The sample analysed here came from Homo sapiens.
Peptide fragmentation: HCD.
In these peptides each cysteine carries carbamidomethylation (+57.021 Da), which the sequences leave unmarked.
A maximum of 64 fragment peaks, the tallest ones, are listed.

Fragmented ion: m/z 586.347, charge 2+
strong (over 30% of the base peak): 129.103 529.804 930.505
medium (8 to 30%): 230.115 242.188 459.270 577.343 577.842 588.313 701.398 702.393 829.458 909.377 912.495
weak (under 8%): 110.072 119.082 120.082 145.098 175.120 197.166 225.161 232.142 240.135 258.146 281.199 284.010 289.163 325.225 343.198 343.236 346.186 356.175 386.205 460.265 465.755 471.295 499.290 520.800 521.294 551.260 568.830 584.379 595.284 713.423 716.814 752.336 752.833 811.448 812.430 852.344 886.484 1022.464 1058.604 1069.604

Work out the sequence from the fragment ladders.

A neutral mass of 1170.679 Da follows from the precursor at m/z 586.347 with charge 2+.

y series, read from the C-terminus, starting from water plus a proton (19.018):
y1 175.120: +156.102 = R
y2 232.142: +57.022 = G
y3 346.186: +114.044 = N
y4 459.270: +113.084 = L/I
y5 588.313: +129.043 = E
y6 701.398: +113.085 = L/I
y7 829.458: +128.060 = Q
y8 930.505: +101.047 = T
y9 1058.604: +128.099 = K
Final y -> MH+: 113.08 = L/I

b series, N-terminal residue first, counted from a proton (1.007):
b2 242.188: +241.181 = tentatively K + L/I, order unknown
b3 343.236: +101.048 = T
b4 471.295: +128.059 = Q
b5 584.379: +113.084 = L/I
b6 713.423: +129.044 = E

Peptide: LKTQLEINGR | calculated mass: 1170.672 Da. The ladders do not distinguish L from I.

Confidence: 99%
Interpreted peaks: 175.120 (y1 +R) | 232.142 (y2 +G) | 346.186 (y3 +N) | 459.270 (y4 +I) | 588.313 (y5 +E) | 701.398 (y6 +L) | 829.458 (y7 +Q) | 930.505 (y8 +T) | 465.755 (y8^2) | 1058.604 (y9 +K) | 529.804 (y9^2) | 242.188 (b2 +LK) | 343.236 (b3 +T) | 471.295 (b4 +Q) | 584.379 (b5 +L) | 713.423 (b6 +E) | 499.290 (b9^2 +ING) | 811.448 (y7-18) | 812.430 (y7-17) | 912.495 (y8-18) | 520.800 (y9-18^2) | 521.294 (y9-17^2) | 225.161 (b2-17) | 325.225 (b3-18) | 577.343 (parent-18^2) | 230.115 (int. TQ) | 343.198 (int. TQL) | 577.842 (parent-18^2 M+1)